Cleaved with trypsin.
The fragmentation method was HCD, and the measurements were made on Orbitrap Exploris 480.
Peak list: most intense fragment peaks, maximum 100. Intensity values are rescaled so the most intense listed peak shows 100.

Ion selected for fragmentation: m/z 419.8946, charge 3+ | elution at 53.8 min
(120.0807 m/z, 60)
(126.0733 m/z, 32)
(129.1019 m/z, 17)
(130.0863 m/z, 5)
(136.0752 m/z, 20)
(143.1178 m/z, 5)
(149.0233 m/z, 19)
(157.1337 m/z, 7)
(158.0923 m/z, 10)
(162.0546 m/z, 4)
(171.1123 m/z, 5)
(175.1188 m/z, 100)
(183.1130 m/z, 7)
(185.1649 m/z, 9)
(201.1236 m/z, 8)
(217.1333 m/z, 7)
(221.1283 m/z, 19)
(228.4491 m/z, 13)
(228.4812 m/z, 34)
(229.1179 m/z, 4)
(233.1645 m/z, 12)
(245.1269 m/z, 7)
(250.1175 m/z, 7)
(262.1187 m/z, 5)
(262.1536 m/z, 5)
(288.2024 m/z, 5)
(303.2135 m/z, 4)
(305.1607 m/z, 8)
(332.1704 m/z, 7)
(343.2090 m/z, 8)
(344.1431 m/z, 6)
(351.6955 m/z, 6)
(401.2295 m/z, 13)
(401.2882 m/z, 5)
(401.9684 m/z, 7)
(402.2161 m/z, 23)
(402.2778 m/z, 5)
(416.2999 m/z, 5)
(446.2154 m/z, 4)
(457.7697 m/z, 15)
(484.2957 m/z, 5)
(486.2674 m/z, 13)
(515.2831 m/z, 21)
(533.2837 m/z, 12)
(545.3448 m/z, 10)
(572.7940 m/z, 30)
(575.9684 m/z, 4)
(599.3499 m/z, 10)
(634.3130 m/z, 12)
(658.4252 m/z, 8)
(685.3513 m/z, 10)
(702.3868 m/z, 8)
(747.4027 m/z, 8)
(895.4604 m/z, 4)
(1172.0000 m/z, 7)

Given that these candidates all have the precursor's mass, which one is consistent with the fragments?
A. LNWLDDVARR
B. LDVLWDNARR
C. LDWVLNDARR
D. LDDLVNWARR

Pick D, LDDLVNWARR. Matches (b and y ions) = 2 for A, 4 for B, 4 for C and 9 for D.

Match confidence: secure, 99%
Fragment matches: 158.0923 [y1-NH3], 175.1188 [y1], 201.1236 [a2], 229.1179 [b2], 344.1431 [b3], 351.6955 [y5²⁺], 401.2295 [y6²⁺], 457.7697 [y7²⁺], 515.2831 [y8²⁺], 533.2837 [b9-H2O²⁺], 572.7940 [y9²⁺], 685.3513 [y5-NH3], 702.3868 [y5]